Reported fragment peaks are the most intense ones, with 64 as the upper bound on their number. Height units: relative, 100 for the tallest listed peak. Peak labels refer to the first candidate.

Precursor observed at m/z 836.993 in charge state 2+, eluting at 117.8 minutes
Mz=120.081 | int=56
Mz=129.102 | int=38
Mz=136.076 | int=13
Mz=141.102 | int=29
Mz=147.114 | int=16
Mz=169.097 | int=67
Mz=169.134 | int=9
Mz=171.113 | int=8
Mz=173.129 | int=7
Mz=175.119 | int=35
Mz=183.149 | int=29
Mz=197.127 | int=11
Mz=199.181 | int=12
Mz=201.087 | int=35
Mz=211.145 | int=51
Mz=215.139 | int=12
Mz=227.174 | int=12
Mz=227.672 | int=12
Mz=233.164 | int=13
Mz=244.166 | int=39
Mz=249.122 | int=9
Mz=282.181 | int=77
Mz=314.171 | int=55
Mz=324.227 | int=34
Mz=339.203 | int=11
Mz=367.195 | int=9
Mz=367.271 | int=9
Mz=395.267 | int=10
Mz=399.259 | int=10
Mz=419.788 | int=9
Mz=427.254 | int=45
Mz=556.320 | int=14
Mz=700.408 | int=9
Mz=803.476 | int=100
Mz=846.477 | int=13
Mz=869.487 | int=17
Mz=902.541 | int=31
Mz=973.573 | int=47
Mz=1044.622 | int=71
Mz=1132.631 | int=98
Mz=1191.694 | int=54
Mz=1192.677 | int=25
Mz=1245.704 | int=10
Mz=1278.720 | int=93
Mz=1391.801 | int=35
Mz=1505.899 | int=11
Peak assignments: 175.12 y_1; 803.48 y_7; 902.54 y_8; 973.57 y_9; 1044.62 y_10; 1191.69 y_11; 1278.72 y_12; 1391.80 y_13; 169.10 b_2; 282.18 b_3; 395.27 b_4; 700.41 b_7; 141.10 a_2; 367.27 a_4; 169.13 internal VP-CO; 171.11 internal AV; 183.15 internal PL-CO; 197.13 internal VP; 199.18 internal LL-CO; 211.15 internal PL; 227.17 internal LL; 324.23 internal PLL; 339.20 internal AAVP; 120.08 immonium F; 136.08 immonium Y
Rank 1: APLLSFAAVPLYAALR [99%]
Modified residues: none; Theoretical neutral mass: 1671.9712 Da; Cleavages seen: 9 of 15; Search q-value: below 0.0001; Protein: Membrane protein (MXAN_1022, Q1DDJ0); Location: 100-115; Taxon: Myxococcus xanthus; Precursor neutral mass: 1671.971 Da; Stretches of unproven order: A1-P2, P10-L15

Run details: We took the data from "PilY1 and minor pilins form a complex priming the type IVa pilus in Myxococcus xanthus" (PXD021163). Species: Myxococcus xanthus DK 1622. Sample details: strain: DK1622 derivative. Cleavage enzyme: trypsin. The mass spectrometer was Q Exactive.